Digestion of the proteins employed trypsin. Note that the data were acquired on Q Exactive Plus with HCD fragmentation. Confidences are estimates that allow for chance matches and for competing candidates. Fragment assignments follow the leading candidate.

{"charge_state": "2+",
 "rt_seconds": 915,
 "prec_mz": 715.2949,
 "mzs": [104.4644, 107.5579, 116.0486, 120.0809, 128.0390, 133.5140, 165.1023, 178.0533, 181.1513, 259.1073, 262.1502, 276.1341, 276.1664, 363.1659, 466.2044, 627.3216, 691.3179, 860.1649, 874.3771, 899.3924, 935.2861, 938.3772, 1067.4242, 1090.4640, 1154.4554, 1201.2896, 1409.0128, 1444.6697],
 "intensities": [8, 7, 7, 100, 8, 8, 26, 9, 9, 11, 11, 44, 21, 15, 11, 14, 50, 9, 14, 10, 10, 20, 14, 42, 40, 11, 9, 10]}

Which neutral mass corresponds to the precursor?
A neutral mass of 1428.575 Da follows from (m/z − 1.00728) × 2.

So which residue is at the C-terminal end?
Arginine, written R.

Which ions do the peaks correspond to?
* 120.0809 = immonium F
* 691.3179 = y7
* 276.1341 = b2
* 1090.4640 = y11-CH4SO
* 1154.4554 = y11
* 938.3772 = y9
* 363.1659 = b3
* 627.3216 = y7-CH4SO
* 1067.4242 = y10
* 874.3771 = y9-CH4SO
* 259.1073 = b2-NH3
* 262.1502 = y2
* 466.2044 = y4

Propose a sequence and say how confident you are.
1) FQSESC(cam)PGAGM(ox)SR [almost certain, 99%]

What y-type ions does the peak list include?
y2, y4, y7, y9, y10 and y11.

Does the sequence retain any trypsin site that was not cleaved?
It has none.